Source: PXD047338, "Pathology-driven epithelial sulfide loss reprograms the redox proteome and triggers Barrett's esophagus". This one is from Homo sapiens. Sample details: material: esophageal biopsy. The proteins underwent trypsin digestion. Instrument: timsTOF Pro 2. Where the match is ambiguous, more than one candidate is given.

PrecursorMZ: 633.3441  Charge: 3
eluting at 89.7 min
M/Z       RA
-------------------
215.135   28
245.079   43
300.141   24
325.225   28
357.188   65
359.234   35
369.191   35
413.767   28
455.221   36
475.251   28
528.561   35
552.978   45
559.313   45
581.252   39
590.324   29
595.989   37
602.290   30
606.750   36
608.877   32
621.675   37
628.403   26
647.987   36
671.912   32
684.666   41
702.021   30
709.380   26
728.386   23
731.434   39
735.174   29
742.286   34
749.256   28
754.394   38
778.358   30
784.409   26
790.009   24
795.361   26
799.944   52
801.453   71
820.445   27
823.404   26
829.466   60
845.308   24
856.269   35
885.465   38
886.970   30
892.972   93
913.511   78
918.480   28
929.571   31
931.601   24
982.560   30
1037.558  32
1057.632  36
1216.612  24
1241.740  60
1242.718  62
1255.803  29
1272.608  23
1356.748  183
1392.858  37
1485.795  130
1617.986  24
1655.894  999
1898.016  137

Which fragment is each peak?
215.135: a2 | 359.234: y3 | 799.944: y14^2 | 801.453: y7 | 823.404: b8-H2O | 892.972: y16^2 | 1241.740: y11 | 1356.748: y12 | 1485.795: y13 | 1655.894: y15 | 1898.016: parent

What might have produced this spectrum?
LEGLEDALQKAKQDLAR (99%)

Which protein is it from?
Keratin, type II cytoskeletal 6A (KRT6A, P02538), residues 427 to 443; the same sequence is also encoded elsewhere (other genes: 2).